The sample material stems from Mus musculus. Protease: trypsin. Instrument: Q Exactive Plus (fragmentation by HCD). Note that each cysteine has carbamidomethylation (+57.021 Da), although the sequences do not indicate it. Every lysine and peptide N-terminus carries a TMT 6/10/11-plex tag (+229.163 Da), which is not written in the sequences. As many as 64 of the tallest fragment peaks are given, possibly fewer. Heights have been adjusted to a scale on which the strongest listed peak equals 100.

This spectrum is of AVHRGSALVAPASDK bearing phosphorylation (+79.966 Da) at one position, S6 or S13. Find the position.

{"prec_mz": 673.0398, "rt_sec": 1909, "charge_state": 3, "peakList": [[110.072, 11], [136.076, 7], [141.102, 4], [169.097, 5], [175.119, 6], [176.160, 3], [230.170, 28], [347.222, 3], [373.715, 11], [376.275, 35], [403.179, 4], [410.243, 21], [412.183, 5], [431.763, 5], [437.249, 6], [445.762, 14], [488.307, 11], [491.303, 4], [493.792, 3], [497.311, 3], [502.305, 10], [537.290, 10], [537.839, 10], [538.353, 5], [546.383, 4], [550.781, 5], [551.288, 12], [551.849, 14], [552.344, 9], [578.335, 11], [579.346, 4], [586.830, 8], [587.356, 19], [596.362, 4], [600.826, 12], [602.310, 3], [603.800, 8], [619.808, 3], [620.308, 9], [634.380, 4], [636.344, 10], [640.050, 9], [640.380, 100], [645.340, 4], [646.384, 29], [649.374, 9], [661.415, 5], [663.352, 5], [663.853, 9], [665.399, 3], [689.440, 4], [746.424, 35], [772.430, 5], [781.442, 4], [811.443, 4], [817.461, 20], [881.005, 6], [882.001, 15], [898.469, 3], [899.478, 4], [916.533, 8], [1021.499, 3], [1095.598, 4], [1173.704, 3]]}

The ions b8++ at 551.288, y5 at 746.424 and y6 at 817.461 fit S6 and not S13. It is on S6, making the peptide AVHRGS(ph)ALVAPASDK.

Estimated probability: 99%
Labelled peaks:
376.28,y1
491.30,y2
578.34,y3
649.37,y4
746.42,y5
373.72,y5++
817.46,y6
916.53,y7
347.22,b4++
551.29,b8++
600.83,b9++
636.34,b10++
410.24,b6-H3PO4++
445.76,b7-H3PO4++
502.31,b8-H3PO4++
1173.70,b10-H3PO4
587.36,b10-H3PO4++
772.43,b14-H3PO4++
640.38,parent-H3PO4+++
141.10,internal AP-CO
169.10,internal AP
110.07,immonium H
230.17,cleaved tag